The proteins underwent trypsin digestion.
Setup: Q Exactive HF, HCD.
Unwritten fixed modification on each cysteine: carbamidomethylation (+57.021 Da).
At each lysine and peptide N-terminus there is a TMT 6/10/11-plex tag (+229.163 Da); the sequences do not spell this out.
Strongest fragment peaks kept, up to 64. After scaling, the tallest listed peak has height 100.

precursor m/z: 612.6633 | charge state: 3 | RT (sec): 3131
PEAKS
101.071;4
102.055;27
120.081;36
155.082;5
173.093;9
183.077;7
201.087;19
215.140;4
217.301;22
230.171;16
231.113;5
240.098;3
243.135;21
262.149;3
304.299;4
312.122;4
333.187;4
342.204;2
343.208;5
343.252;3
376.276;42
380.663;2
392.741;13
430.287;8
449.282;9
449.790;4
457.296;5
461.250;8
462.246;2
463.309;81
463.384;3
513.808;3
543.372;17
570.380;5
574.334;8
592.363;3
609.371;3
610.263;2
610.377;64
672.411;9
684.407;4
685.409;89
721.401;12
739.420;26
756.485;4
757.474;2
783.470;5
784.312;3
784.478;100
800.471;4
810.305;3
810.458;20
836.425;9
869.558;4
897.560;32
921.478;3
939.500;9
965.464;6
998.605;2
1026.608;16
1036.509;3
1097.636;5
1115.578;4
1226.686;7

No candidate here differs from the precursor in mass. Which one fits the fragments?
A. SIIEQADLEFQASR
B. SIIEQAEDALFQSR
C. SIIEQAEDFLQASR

C fits best.

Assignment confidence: 0.99
What each peak is: y2 (262.149) | y3 (333.187) | y4 (461.250) | y5 (574.334) | y6 (721.401) | y7 (836.425) | y8 (965.464) | y9 (1036.509) | b2 (430.287) | b3 (543.372) | b4 (672.411) | b5 (800.471) | b8 (1115.578) | imm. Q (101.071) | imm. E (102.055) | imm. F (120.081) | whole tag (230.171)